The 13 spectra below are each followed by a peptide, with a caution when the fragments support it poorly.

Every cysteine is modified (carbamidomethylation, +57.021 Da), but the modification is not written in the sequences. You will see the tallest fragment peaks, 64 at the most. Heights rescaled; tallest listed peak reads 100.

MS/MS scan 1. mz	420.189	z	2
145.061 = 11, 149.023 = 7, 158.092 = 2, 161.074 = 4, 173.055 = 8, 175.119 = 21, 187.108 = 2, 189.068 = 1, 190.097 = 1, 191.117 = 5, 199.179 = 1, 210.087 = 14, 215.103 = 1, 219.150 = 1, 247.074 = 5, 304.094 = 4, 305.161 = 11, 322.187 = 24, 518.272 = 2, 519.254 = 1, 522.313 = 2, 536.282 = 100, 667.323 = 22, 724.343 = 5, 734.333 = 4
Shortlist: unidentified

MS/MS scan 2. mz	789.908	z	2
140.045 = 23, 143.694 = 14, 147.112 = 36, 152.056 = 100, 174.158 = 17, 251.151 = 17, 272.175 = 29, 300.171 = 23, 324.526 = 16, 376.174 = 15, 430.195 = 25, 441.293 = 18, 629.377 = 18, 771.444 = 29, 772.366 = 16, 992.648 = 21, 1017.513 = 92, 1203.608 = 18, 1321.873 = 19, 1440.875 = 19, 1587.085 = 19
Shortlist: no confident match

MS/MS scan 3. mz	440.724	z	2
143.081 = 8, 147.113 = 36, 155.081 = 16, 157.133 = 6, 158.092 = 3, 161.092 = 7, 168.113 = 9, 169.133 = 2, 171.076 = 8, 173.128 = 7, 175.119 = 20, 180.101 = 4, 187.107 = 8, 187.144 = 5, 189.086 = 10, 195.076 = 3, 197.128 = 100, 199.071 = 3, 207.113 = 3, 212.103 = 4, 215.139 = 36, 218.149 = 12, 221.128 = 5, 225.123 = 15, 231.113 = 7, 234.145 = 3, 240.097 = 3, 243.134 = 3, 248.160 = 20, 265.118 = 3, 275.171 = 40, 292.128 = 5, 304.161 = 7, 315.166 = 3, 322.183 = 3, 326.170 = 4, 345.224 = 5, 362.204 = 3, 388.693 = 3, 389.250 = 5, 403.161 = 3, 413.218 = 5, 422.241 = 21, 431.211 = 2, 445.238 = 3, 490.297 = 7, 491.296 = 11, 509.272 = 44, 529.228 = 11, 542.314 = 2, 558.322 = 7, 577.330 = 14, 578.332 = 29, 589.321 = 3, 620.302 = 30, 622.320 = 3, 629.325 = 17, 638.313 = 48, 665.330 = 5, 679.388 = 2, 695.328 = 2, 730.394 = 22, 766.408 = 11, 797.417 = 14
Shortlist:
#1 EIESFGAK: 0.95
Peak assignments: 147.113: y1; 215.139: a2; 218.149: y2; 225.123: b2-H2O; 243.134: b2; 275.171: y3; 292.128: internal-SFG; 422.241: y4; 509.272: y5; 620.302: y6-H2O; 638.313: y6

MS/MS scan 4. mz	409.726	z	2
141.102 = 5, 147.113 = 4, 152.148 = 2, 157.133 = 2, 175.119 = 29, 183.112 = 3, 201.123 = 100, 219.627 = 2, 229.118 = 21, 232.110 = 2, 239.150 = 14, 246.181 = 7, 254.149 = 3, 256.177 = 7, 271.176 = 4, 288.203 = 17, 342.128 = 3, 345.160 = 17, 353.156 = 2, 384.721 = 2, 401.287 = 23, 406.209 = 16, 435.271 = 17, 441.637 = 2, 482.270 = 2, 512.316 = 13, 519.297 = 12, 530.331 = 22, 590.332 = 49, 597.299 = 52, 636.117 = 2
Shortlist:
#1 DLAICVK: 0.90
Peak assignments: 147.113: y1; 201.123: a2; 229.118: b2; 246.181: y2; 345.160: internal-AIC; 406.209: y3; 519.297: y4; 590.332: y5

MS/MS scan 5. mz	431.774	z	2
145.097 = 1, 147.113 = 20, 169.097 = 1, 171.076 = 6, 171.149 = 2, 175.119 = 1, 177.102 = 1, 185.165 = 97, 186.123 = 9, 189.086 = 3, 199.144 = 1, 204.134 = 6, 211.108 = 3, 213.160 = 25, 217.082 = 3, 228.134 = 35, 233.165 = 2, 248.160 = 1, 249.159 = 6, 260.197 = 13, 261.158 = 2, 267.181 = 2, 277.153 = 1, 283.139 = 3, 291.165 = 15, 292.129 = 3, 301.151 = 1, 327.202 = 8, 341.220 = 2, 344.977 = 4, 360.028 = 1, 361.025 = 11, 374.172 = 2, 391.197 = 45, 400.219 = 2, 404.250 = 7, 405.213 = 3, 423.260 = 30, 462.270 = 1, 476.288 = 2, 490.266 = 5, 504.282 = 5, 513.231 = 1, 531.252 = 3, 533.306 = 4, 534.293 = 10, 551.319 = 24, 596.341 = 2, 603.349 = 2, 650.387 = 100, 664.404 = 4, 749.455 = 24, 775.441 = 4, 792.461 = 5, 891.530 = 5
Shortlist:
#1 LVVQYIK: 0.98
Peak assignments: 147.113: y1; 171.149: internal-VV-CO; 185.165: a2; 199.144: internal-VV; 213.160: b2; 228.134: internal-VQ; 249.159: internal-YI-CO; 260.197: y2; 277.153: internal-YI; 292.129: internal-QY; 327.202: internal-VVQ; 391.197: internal-VQY; 405.213: internal-QYI; 423.260: y3; 490.266: internal-VVQY; 504.282: internal-VQYI; 533.306: y4-H2O; 534.293: y4-NH3; 551.319: y4; 603.349: b5; 650.387: y5; 749.455: y6

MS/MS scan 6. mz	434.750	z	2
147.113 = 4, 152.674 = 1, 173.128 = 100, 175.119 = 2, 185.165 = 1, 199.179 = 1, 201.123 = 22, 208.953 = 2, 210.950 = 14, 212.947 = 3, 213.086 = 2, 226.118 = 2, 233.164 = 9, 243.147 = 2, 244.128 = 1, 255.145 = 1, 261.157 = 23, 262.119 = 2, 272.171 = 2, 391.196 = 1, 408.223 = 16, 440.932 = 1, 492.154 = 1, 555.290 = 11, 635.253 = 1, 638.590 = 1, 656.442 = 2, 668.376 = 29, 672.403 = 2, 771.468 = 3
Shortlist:
#1 TVLFFNK: 0.90
Peak assignments: 147.113: y1; 173.128: a2; 201.123: b2; 243.147: y2-H2O; 244.128: y2-NH3; 261.157: y2; 262.119: internal-FN; 391.196: y3-NH3; 408.223: y3; 555.290: y4; 668.376: y5

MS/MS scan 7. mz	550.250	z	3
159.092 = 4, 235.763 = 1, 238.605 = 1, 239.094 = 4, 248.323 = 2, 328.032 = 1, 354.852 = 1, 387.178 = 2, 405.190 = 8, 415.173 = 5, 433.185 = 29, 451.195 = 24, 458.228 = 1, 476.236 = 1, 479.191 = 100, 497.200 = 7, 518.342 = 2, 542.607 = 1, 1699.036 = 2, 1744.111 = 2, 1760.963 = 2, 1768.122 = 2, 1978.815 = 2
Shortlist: not identified

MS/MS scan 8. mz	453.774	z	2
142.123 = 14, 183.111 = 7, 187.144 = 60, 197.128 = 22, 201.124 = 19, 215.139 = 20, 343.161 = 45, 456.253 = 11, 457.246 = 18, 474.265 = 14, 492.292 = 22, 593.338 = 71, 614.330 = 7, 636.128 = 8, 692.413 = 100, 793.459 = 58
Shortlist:
#1 ITVTGIFR: 0.95
Peak assignments: 187.144: a2; 197.128: b2-H2O; 201.124: internal-TV; 215.139: b2; 492.292: y4; 593.338: y5; 692.413: y6; 793.459: y7

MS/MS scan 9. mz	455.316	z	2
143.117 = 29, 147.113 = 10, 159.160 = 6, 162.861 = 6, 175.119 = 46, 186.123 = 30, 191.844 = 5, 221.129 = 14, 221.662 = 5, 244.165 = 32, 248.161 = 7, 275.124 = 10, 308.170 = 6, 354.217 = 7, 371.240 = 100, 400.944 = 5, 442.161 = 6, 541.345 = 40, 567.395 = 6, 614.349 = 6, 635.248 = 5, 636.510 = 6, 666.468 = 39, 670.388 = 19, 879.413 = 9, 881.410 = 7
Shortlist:
#1 RVLVVVPK: 0.55
Peak assignments: 147.113: y1; 244.165: y2; 567.395: b5; 666.468: b6

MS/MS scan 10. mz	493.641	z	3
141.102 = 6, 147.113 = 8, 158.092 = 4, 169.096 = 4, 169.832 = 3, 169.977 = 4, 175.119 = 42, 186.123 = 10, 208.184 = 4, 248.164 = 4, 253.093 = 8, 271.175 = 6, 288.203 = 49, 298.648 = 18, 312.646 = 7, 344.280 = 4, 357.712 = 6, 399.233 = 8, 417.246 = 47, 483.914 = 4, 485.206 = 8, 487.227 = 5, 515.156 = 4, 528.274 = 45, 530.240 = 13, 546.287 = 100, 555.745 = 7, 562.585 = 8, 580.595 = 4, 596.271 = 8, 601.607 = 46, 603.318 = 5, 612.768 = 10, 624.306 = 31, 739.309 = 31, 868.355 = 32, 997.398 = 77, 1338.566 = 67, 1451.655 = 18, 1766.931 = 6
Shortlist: no peptide assigned

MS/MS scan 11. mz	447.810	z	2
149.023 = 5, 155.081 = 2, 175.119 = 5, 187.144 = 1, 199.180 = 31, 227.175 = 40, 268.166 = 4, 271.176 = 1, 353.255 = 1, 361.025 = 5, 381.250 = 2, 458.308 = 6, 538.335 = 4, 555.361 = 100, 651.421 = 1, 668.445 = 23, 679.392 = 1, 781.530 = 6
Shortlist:
#1 ILIPGILR: 0.98
Peak assignments: 155.081: internal-PG; 175.119: y1; 199.180: a2; 227.175: b2; 268.166: internal-IPG; 271.176: y2-NH3; 381.250: internal-LIPG; 458.308: y4; 538.335: y5-NH3; 555.361: y5; 651.421: y6-NH3; 668.445: y6; 781.530: y7

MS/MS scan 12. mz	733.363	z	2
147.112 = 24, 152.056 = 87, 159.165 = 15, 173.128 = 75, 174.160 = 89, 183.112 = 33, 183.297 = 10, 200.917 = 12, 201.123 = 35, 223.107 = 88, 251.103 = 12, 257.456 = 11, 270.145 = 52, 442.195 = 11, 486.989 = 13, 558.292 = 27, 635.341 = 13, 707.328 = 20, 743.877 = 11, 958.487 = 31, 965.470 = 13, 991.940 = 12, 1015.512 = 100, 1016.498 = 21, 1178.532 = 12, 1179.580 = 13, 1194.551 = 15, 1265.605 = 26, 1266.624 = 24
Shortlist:
#1 VTSYGGTLEYTFK: 0.90
Peak assignments: 147.112: y1; 173.128: a2; 183.112: b2-H2O; 201.123: b2; 223.107: internal-SY-CO; 251.103: internal-SY; 270.145: b3-H2O; 558.292: y4; 958.487: y8; 1015.512: y9; 1265.605: y11

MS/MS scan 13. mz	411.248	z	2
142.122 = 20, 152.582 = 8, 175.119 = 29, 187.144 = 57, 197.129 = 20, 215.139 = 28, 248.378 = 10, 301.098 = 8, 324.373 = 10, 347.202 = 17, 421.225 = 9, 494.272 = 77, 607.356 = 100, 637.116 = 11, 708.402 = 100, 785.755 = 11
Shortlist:
#1 ITLFTAR: 0.95
Peak assignments: 175.119: y1; 187.144: a2; 197.129: b2-H2O; 215.139: b2; 347.202: y3; 494.272: y4; 607.356: y5; 708.402: y6

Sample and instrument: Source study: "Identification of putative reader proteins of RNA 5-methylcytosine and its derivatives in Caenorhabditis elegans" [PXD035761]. The specimen is from Caenorhabditis elegans. Proteins were cut into peptides with trypsin. Mass spectrometer: Q Exactive. Charge deconvolution was applied to those fragments whose charge was readable.